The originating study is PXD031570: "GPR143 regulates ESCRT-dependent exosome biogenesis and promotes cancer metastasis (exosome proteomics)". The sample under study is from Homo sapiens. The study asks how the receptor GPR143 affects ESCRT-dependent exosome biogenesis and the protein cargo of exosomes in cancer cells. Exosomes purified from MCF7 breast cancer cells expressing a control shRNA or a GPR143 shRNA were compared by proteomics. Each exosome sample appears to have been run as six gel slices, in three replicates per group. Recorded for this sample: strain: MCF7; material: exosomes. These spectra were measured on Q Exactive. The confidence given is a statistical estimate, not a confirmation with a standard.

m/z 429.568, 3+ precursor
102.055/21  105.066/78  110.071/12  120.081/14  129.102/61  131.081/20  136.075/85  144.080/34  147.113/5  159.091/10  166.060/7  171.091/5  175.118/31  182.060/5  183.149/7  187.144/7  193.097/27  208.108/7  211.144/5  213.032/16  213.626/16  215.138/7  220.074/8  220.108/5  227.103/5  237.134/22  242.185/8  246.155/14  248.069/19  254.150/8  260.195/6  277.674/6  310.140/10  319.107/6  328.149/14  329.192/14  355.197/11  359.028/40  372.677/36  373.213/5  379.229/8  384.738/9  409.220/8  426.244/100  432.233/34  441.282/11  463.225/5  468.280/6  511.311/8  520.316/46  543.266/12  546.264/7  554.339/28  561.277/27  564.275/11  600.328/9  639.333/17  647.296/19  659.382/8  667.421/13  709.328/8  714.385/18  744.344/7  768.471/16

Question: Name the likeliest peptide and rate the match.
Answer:
- SC(+57.02)GTLTLKPPGR | 99%

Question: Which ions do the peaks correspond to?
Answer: y1 175.118, y4++ 213.626, a2 220.074, b2 248.069, y5++ 277.674, int C(+57.02)GT 319.107, y3 329.192, int GTLT 373.213, y7++ 384.738, y4-NH3 409.220, y4 426.244, y8++ 441.282, y10-H2O++ 511.311, y10++ 520.316, y5 554.339, y11++ 600.328, y6 667.421, y7 768.471

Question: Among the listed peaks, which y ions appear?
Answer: y1, y3, y4, y5, y6, y7, y8, y10 and y11.

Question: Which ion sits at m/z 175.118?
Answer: Assignment for m/z 175.118: y1, i.e. the last residue (R), charge 1+.